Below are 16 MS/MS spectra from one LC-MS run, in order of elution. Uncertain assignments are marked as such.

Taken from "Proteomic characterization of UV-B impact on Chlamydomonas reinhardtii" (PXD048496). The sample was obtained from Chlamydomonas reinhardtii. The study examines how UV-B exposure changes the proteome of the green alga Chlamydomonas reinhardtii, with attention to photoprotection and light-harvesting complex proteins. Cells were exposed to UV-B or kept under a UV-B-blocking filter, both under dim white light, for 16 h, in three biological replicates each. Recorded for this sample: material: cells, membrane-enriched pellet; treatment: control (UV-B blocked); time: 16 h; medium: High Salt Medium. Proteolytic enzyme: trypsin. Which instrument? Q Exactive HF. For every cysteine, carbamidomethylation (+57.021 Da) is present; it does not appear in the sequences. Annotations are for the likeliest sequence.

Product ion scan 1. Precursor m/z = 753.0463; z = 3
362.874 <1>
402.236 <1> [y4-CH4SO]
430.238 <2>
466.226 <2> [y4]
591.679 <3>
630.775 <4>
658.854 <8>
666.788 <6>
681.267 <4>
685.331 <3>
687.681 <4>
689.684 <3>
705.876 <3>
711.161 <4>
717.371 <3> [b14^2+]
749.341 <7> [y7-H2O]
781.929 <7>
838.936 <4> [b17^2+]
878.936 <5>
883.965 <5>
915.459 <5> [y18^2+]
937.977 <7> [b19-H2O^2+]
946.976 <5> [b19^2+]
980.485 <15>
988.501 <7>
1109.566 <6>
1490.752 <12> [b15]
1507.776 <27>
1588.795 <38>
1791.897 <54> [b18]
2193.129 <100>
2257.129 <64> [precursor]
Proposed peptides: {"EAARPAPRPVSEATGVSDTM[+15.9949]AK": 0.90}
Calculated mass: 2256.1168 Da
Matched intensity: 39%
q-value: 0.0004
Neutral mass: 2256.117 Da

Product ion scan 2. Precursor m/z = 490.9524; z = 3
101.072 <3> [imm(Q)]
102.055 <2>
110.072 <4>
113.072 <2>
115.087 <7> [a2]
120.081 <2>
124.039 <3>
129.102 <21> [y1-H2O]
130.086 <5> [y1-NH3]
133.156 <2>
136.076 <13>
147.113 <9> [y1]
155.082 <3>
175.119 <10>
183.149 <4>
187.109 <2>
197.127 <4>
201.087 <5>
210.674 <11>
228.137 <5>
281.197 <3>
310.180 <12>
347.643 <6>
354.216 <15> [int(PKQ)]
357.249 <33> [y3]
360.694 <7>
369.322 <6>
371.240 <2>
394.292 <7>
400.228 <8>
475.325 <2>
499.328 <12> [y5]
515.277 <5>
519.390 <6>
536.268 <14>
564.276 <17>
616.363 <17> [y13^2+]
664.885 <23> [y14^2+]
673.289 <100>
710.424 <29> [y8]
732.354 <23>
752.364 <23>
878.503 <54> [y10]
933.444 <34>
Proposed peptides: {"AAPPKQPAGGPAAPIK": 0.90}
Calculated mass: 1469.8354 Da
Matched intensity: 40%
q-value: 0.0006
Neutral mass: 1469.835 Da

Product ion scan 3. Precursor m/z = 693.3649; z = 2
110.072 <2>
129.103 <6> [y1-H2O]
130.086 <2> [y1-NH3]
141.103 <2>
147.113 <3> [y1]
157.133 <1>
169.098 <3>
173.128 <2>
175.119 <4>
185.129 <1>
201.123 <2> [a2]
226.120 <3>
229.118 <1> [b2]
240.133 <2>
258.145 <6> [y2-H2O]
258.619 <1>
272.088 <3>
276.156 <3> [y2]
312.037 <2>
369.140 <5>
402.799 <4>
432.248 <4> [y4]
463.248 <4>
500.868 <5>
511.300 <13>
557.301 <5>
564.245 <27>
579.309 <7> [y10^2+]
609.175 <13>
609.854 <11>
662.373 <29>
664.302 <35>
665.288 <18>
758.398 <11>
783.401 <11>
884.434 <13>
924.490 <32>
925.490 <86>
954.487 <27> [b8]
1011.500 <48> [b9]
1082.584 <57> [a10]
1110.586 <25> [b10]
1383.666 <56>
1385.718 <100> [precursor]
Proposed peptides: {"VETRPLEEGVEK": 0.90}
Calculated mass: 1384.7198 Da
Matched intensity: 42%
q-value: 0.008
Neutral mass: 1384.715 Da

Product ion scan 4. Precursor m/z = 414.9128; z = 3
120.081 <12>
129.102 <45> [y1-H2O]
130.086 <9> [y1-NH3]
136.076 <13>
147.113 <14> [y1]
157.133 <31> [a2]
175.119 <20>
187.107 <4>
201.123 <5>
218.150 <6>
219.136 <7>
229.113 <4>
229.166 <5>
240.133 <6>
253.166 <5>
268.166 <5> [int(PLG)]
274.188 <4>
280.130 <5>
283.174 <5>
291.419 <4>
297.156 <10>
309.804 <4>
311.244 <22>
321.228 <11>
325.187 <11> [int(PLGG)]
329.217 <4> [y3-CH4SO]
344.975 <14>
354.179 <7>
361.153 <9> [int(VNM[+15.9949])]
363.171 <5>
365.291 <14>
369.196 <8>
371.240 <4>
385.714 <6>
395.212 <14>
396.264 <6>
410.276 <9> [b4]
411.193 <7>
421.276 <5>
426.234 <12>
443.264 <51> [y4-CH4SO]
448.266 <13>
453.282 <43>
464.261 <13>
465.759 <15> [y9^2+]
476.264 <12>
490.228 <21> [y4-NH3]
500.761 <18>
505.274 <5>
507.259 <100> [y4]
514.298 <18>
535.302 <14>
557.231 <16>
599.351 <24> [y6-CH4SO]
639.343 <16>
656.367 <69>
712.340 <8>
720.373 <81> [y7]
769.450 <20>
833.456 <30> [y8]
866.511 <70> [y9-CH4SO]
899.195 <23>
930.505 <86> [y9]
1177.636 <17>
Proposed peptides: {"AIKPLGGVNM[+15.9949]VK": 0.90}
Calculated mass: 1241.7166 Da
Matched intensity: 52%
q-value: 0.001
Neutral mass: 1241.717 Da

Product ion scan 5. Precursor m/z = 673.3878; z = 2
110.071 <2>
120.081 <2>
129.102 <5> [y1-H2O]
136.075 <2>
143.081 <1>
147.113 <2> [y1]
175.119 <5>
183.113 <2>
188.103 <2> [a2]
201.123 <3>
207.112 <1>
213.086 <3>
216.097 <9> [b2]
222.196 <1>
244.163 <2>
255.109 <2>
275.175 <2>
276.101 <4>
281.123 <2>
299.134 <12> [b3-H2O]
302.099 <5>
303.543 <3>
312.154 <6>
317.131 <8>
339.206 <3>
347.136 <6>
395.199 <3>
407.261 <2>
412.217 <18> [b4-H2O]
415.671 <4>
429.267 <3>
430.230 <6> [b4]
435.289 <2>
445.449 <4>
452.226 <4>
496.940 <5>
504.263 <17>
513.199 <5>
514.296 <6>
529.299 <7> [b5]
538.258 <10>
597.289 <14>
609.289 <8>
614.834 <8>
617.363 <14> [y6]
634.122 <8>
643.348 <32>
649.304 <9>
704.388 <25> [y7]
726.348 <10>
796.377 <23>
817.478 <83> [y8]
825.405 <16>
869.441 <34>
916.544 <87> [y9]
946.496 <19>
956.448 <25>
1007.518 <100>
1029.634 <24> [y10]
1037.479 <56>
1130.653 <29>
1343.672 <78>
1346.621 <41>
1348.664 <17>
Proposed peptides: {"NTTLVISGADKVK": 0.99}
Calculated mass: 1344.7613 Da
Matched intensity: 31%
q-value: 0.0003
Neutral mass: 1344.761 Da

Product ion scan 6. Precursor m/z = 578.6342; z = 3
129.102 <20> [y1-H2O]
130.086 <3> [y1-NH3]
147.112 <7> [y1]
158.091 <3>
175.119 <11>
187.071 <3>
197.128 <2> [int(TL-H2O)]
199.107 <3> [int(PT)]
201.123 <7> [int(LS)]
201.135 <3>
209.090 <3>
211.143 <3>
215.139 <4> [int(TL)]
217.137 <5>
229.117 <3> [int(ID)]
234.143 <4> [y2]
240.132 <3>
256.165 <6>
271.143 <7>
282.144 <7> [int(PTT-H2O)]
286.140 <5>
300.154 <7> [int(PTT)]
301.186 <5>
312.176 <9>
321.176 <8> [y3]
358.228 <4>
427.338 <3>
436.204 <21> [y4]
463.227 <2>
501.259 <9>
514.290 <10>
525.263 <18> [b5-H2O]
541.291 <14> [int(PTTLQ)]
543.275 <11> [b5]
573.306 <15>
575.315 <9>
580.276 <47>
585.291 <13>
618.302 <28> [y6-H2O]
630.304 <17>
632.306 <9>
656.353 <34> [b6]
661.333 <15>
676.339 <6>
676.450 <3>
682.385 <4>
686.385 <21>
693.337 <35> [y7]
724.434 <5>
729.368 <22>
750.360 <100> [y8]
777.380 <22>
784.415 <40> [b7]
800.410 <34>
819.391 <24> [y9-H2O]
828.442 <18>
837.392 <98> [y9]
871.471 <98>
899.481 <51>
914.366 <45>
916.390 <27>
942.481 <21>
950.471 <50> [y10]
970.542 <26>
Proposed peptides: {"DKPTTLQLSGGSIDSSK": 0.99}
Calculated mass: 1732.8843 Da
Matched intensity: 47%
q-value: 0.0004
Neutral mass: 1732.881 Da

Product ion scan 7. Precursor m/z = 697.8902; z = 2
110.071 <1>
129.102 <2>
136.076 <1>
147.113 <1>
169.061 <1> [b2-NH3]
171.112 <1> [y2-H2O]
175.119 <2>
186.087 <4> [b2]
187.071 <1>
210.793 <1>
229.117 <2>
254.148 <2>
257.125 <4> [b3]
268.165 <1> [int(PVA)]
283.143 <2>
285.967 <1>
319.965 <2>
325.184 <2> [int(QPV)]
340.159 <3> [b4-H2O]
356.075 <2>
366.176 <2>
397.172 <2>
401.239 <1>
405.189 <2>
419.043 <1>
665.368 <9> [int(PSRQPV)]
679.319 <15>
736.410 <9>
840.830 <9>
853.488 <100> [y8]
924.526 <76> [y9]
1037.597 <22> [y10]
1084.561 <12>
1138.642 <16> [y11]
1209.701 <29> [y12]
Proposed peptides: {"GQATIAPSRQPVAV": 0.90}
Calculated mass: 1393.7678 Da
Matched intensity: 78%
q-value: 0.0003
Neutral mass: 1393.766 Da

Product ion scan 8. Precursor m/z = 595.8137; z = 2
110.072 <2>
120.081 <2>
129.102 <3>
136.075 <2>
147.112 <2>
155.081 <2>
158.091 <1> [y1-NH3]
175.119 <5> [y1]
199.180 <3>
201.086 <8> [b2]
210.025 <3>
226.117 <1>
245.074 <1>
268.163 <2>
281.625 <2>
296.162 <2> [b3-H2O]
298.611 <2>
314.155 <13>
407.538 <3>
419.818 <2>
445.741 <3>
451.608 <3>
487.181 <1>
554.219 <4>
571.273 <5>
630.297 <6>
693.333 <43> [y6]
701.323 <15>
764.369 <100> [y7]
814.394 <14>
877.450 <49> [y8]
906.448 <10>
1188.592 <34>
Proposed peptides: {"EALIASTAMQR": 0.99}
Calculated mass: 1189.6125 Da
Matched intensity: 60%
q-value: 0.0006
Neutral mass: 1189.613 Da

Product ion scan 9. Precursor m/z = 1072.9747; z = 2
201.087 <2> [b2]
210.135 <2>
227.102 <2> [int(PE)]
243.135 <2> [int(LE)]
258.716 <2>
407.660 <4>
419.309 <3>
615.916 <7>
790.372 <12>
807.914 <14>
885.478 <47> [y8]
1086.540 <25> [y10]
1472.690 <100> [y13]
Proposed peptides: {"EALEDDPECSNPETQALAR": 0.60, "something else": 0.40}
Neutral mass: 2143.935 Da

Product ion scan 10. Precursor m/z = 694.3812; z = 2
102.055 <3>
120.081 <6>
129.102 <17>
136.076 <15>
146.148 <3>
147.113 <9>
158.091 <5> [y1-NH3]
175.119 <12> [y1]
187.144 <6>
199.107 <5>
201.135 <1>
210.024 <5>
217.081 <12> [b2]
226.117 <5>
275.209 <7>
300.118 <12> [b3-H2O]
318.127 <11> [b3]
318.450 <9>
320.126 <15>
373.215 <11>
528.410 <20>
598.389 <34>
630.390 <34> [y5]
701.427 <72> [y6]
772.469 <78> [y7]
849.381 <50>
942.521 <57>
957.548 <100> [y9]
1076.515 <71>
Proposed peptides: {"TDTLNAAAITIQR": 0.99}
Calculated mass: 1386.7467 Da
Matched intensity: 49%
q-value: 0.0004
Neutral mass: 1386.748 Da

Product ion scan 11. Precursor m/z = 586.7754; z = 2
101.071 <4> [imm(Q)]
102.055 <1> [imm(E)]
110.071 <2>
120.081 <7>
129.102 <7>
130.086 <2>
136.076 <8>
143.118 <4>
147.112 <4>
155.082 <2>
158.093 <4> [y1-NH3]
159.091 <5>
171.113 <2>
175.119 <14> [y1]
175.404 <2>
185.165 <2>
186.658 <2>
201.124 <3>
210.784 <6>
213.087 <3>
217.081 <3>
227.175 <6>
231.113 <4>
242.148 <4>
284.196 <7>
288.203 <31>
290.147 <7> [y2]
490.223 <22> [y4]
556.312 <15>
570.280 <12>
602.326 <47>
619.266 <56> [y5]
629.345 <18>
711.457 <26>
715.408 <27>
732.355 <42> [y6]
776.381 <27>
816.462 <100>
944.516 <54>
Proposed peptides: {"[-17.0265]-QLSELEAEDR": 0.99}
Calculated mass: 1171.5357 Da
Matched intensity: 25%
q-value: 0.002
Neutral mass: 1171.536 Da

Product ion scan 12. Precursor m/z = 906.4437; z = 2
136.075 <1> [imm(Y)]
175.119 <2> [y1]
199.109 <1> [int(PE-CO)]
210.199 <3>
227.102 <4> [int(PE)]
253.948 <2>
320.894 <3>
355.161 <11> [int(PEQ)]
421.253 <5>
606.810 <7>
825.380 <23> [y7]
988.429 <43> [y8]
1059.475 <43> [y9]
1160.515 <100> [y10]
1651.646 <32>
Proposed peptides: {"LAPEQLTAYEAYSAER": 0.90}
Calculated mass: 1810.8737 Da
Matched intensity: 82%
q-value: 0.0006
Neutral mass: 1810.873 Da

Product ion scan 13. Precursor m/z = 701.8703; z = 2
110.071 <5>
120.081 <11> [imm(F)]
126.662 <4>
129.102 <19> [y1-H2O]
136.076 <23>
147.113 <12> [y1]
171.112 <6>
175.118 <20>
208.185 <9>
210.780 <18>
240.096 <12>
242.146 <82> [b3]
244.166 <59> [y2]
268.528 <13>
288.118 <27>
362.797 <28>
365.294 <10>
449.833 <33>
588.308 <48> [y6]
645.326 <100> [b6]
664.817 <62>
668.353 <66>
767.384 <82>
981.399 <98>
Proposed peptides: {"AGLQQFLGAASDPK": 0.90}
Calculated mass: 1401.7252 Da
Matched intensity: 39%
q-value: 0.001
Neutral mass: 1401.726 Da

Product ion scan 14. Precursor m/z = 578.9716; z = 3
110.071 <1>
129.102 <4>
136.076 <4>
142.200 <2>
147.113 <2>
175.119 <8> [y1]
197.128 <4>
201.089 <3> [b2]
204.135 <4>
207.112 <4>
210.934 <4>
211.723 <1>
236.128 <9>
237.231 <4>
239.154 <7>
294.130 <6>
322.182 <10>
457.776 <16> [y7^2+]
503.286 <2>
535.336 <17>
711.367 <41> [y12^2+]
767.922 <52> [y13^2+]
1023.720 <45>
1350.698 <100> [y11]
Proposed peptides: {"EALASFSDDRLLLER": 0.90}
Calculated mass: 1733.8948 Da
Matched intensity: 63%
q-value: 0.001
Neutral mass: 1733.893 Da

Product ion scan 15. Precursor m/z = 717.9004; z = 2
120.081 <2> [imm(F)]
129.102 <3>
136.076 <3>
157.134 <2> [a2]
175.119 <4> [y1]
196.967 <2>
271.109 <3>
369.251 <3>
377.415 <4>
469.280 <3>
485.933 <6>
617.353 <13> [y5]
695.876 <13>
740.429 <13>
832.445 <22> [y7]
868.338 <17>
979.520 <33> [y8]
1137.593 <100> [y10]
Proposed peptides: {"ALLGTFTNTEVIR": 0.90}
Calculated mass: 1433.7878 Da
Matched intensity: 72%
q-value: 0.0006
Neutral mass: 1433.786 Da

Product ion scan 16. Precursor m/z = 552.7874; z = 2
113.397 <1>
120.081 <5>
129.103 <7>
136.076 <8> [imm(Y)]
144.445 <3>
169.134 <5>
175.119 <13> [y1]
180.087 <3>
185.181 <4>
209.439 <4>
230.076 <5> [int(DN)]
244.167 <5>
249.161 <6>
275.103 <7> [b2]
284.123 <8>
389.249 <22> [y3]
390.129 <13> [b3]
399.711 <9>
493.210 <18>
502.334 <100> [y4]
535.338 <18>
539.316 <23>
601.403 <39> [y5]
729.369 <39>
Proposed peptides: {"[-17.0265]-QYDNVLTLR": 0.99}
Calculated mass: 1103.5611 Da
Matched intensity: 57%
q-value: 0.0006
Neutral mass: 1103.560 Da